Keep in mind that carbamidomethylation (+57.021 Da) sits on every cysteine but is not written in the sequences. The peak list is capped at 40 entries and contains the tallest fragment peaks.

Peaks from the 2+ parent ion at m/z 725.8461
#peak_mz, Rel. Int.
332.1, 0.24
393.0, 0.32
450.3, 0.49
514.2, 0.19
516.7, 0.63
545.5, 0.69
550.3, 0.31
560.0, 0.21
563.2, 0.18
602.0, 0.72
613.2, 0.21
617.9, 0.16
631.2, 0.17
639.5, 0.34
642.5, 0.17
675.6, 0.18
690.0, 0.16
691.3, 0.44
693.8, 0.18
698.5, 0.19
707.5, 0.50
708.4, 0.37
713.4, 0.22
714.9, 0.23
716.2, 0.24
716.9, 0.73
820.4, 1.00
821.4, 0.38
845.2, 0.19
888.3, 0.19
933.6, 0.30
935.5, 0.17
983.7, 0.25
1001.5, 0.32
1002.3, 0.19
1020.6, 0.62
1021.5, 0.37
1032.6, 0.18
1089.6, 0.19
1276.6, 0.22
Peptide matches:
1. TDDVSIEQLGM[Oxidation]AR, confident, 99%
Modifications: oxidation on M11
Formula: C58H99N17O24S
Calculated mass: 1449.6770 Da
Intensity explained: 50%
Source protein: RuBisCO large subunit-binding protein subunit alpha (KP509_10G077900, A0A8T2U0W5)
Neutral mass: 1449.678 Da
Order taken from the database: M11-A12
Labelled peaks: 332.1 b3, 393.0 y3, 450.3 y4, 613.2 b6-H2O, 617.9 y11++, 631.2 b6, 675.6 y12++, 691.3 y6, 716.9 prec-H2O++, 820.4 y7, 821.4 y7 M+1, 888.3 b8, 933.6 y8, 1001.5 b9, 1002.3 b9 M+1, 1020.6 y9, 1021.5 y9 M+1, 1276.6 b12

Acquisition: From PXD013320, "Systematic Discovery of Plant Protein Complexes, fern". The sample was taken from Ceratopteris richardii. Experimental condition: run type: fraction series; material: frond extract; extract: native extract, size exclusion chromatography. The proteins had been digested by trypsin. The spectra were recorded on Orbitrap Fusion. Expect fragment mass errors of up to 0.5 m/z.